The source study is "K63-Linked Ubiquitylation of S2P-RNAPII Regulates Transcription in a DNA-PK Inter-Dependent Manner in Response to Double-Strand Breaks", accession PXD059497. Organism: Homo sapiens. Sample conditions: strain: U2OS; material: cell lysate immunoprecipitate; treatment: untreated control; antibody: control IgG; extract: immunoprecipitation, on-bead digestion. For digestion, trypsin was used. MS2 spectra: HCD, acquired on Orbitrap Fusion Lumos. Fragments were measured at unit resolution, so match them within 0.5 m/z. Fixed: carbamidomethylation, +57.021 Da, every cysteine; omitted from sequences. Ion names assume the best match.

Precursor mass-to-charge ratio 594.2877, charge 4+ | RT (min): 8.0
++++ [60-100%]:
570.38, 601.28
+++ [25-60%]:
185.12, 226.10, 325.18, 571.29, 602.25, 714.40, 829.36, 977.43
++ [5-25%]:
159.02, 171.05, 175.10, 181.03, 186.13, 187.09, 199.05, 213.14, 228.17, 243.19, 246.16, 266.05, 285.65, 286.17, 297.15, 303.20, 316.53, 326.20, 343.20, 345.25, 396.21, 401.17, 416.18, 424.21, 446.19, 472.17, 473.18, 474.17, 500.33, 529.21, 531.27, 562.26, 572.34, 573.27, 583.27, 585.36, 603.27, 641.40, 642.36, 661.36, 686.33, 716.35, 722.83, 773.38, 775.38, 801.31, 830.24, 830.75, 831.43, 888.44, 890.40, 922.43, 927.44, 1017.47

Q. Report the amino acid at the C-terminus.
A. Lysine, symbol K.

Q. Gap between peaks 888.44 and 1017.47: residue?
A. Gap of 129.03 observed, consistent with residue mass 129.04 for glutamate (E).

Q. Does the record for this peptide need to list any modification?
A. No, nothing to report.

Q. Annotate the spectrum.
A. {"601.28": "b5", "570.38": "y6", "829.36": "b7", "602.25": "b5 iso1", "325.18": "b3-18", "571.29": "y6 iso1", "472.17": "b4", "285.65": "y6^2", "573.27": "y11^2 or a5", "246.16": "y2", "641.40": "y7", "286.17": "b2", "583.27": "b5-18", "345.25": "y3", "830.24": "b7 iso1", "888.44": "y9", "773.38": "y16^2", "401.17": "y8^2", "722.83": "y15^2", "343.20": "b3", "1017.47": "y10", "228.17": "y2-18", "500.33": "y10-18^2", "416.18": "y4"}

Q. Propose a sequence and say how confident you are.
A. ERGEEIDTGGGKQESCAPGAVVK
Posterior probability: 0.99
Lower-ranked matches: none

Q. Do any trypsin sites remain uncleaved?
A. Missed cleavage count: 2; located after R2 and K12.